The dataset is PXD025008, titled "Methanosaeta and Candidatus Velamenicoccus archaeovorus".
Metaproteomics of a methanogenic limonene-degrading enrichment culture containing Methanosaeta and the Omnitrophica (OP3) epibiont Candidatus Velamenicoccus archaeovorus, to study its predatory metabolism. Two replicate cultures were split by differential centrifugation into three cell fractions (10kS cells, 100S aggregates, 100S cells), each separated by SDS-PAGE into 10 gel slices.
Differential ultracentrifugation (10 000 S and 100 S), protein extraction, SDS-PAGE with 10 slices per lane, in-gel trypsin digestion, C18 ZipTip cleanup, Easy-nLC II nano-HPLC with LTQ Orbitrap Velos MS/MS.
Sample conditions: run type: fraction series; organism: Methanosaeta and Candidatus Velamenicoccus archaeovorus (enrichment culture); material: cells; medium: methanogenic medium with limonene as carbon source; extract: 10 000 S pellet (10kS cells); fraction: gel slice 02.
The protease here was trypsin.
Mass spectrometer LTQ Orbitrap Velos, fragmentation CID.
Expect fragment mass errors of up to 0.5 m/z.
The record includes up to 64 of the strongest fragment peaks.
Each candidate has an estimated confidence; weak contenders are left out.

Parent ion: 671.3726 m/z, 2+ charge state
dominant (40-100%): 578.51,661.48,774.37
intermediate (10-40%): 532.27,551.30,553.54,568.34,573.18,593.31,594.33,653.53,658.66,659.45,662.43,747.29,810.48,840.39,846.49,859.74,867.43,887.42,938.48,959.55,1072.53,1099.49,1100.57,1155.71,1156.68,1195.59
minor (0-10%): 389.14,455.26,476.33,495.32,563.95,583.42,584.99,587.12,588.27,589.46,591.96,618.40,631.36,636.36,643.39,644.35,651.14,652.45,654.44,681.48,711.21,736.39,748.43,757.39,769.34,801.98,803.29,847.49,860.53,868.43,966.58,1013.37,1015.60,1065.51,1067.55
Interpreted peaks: 455.26 b5, 532.27 y4, 551.30 b6-17, 568.34 b6, 593.31 y10^2, 644.35 y5-17, 661.48 y5, 681.48 b7, 757.39 y6-17, 774.37 y6, 810.48 b8, 887.42 y7, 938.48 b9, 1015.60 y8, 1067.55 b10, 1072.53 y9, 1195.59 b11
Hits:
#1 GVIGQIIEQEQK [0.99]
Modifications: none | Theoretical neutral mass: 1340.7300 Da | Precursor error: +0.5 ppm | Matched intensity: 36%